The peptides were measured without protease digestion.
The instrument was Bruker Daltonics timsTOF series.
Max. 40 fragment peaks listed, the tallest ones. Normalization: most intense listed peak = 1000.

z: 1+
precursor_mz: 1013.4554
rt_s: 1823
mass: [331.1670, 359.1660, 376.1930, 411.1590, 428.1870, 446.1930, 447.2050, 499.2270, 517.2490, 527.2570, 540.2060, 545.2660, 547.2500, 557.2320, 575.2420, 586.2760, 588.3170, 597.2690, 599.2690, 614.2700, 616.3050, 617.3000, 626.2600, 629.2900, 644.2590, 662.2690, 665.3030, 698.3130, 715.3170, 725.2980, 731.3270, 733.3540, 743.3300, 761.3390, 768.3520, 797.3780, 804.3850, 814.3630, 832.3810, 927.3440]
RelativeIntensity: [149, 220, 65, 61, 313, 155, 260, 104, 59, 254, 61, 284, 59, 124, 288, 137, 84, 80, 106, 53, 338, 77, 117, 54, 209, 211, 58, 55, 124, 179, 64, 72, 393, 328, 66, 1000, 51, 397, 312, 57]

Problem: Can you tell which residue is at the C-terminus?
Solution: Tyrosine, symbol Y.

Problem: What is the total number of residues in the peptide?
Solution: Number of residues: 9.

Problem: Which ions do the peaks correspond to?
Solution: internal PNF 359.1660 | b4-NH3 411.1590 | internal PNFS 446.1930 | internal PNFSV 545.2660 | a5 547.2500 | b5-H2O 557.2320 | b5 575.2420 | y5 586.2760 | internal PNFSVA 616.3050 | internal PNFSVA 13C 617.3000 | b6-H2O 644.2590 | b6 662.2690 | a7 733.3540 | b7-H2O 743.3300 | b7 761.3390 | y7 797.3780 | a8 804.3850 | b8-H2O 814.3630 | b8 832.3810

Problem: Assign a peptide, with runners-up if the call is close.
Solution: SEPNFSVAY
Match probability: 0.99

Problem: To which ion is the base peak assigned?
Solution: m/z 797.3780 is labelled y7, which refers to the last 7 residues (PNFSVAY), charge 1+.

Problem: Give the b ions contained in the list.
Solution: b5, b6, b7 and b8.

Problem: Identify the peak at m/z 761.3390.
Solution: Ion: b7. m/z: 761.3390. Corresponds to the first 7 residues (SEPNFSV), charge 1+.

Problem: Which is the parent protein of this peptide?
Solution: Eukaryotic translation initiation factor 4 gamma 1 (EIF4G1, Q04637), residues 807 to 815.